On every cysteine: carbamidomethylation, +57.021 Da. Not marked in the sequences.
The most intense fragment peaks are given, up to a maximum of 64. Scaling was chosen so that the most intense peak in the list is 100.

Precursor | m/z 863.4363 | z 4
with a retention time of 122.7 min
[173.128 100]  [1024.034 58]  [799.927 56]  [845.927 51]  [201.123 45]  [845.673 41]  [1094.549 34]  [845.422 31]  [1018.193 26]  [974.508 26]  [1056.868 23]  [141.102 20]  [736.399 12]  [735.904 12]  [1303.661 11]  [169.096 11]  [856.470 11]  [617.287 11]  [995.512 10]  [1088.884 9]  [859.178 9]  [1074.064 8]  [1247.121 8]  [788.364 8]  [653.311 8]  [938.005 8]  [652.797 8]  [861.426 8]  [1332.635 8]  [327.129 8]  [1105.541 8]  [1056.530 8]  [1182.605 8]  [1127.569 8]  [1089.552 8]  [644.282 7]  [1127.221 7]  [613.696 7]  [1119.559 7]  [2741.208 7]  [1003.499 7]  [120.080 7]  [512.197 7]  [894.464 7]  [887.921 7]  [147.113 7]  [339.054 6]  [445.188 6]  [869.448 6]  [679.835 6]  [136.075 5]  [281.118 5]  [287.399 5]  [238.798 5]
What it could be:
1) APNDFNLRDFNVGDYIQAVLDRNLAENISR isolated at M+1 (0.90)
Mods: none
Share of listed intensity explained: 42%
Bonds covered: 11 of 29
Source protein: Glycogen phosphorylase, liver form (PYGL, P06737)
Location: 249-278
Residues the ladder does not order: A1-P2, F5-N11, A18-R22, N23-R30
Assignments: immonium F 120.080 | immonium Y 136.075 | a2 141.102 | b2 169.096 | internal PND 327.129 | b11-NH3 2+ 644.282 | b11 2+ 652.797 | y13 2+ 735.904 | b14 2+ 788.364 | y14 2+ 799.927 | b22 3+ 845.422 | y15 2+ 856.470 | y16 2+ 938.005 | y17 2+ 995.512 | y26 3+ 1018.193 | y18 2+ 1024.034 | y27 3+ 1056.530 | y27 3+ M+1 1056.868 | y28 3+ 1094.549

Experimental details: Species sampled: Homo sapiens. Experimental condition: strain: HEK293; material: cells; method: affinity purification LC-MS/MS, Q Exactive. Protease used: trypsin. The peptide ions were fragmented by HCD.